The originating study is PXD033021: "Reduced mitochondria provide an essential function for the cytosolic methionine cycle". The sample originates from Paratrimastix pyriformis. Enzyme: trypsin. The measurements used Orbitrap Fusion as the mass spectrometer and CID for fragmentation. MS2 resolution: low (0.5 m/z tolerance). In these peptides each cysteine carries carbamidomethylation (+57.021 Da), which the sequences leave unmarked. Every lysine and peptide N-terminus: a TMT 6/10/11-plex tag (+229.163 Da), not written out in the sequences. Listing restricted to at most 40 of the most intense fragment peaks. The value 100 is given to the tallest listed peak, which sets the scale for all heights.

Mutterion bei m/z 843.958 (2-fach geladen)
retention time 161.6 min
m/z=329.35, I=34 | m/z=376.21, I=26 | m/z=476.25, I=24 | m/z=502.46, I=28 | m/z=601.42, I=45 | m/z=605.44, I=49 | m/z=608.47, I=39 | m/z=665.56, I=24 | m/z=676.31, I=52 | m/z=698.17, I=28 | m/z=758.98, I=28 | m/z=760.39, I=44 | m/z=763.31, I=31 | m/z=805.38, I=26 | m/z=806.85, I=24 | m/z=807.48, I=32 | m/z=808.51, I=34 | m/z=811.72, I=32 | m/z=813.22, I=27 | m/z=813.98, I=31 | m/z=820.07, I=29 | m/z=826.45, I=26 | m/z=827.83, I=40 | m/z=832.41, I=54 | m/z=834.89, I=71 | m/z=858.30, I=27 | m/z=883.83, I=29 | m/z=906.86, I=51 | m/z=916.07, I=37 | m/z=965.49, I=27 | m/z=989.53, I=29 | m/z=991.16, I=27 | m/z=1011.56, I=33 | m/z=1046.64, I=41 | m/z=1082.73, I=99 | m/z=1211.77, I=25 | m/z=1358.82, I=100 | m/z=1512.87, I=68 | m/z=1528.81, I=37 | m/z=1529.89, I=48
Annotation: 1358.82 [y12], 1082.73 [y10], 834.89 [parent-H2O++], 1512.87 [b12], 676.31 [b4], 605.44 [b3], 1046.64 [b8], 329.35 [b1], 1011.56 [y9], 811.72 [y7], 763.31 [b5], 989.53 [b7], 698.17 [y6], 1211.77 [y11], 476.25 [b2 or y4-H2O]
Best hit: VFEASLLGFFGDR, probability 99%
PTMs: only the fixed ones; Formula: C77[13C]4H120N17[15N]O21; Explained intensity: 46%; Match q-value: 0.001